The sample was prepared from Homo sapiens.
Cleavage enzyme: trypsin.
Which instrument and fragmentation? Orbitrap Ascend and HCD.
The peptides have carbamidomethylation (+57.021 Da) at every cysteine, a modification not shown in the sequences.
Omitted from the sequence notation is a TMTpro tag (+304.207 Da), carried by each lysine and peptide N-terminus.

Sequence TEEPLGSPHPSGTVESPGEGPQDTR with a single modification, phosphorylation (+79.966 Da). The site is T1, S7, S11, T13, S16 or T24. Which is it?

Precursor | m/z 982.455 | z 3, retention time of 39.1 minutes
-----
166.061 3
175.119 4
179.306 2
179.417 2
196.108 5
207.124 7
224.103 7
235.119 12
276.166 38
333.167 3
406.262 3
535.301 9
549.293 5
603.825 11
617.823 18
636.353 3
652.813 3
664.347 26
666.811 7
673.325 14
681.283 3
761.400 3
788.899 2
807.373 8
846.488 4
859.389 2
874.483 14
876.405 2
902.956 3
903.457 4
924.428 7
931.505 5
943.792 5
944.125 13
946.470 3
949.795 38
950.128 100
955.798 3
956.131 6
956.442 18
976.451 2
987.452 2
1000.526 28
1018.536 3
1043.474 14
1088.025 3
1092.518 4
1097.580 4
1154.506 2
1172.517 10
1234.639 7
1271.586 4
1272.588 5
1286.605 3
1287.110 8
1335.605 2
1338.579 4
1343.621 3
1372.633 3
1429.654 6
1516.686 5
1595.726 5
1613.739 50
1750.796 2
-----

The modification lies on S7, hence TEEPLGS(ph)PHPSGTVESPGEGPQDTR. What is seen for y16++ at 807.373, y18++ at 924.428 and y16 at 1613.739 fits S7 and does not fit S11. b2 at 535.301, b3 at 664.347 and b5 at 874.483: consistent with S7, not with T1. Fits S7, not T13: y16++ at 807.373, y18++ at 924.428 and y16 at 1613.739.

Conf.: high
Explained peaks:
y1 175.12
y2 276.17
y6 673.33
y8 859.39
y9 956.44
y10 1043.47
y11 1172.52
y12 1271.59
y13 1372.63
y16 1613.74
y16++ 807.37
y17 1750.80
y18++ 924.43
b1 406.26
b2 535.30
b3 664.35
b4 761.40
b5 874.48
b6 931.51
b9++ 666.81
b10 1429.65
b11 1516.69
b23++ 1335.61
y11-H2O 1154.51
y16-H2O 1595.73
y20-H3PO4++ 987.45
y22-H3PO4++ 1092.52
b7-H3PO4 1000.53
b8-H3PO4 1097.58
b9-H3PO4 1234.64
b9-H3PO4++ 617.82
b13-H3PO4++ 788.90
b15-H3PO4++ 902.96
b16-H3PO4++ 946.47
b19-H3PO4++ 1088.03
b23-H3PO4++ 1286.61
a3 636.35
a5 846.49
precursor-H3PO4+++ 949.80
precursor-H2O+++ 976.45
int. PH-CO 207.12
int. PH 235.12
b15-H3PO4++ isotope 903.46
precursor-H3PO4+++ isotope 950.13
y12 isotope 1272.59
b23-H3PO4++ isotope 1287.11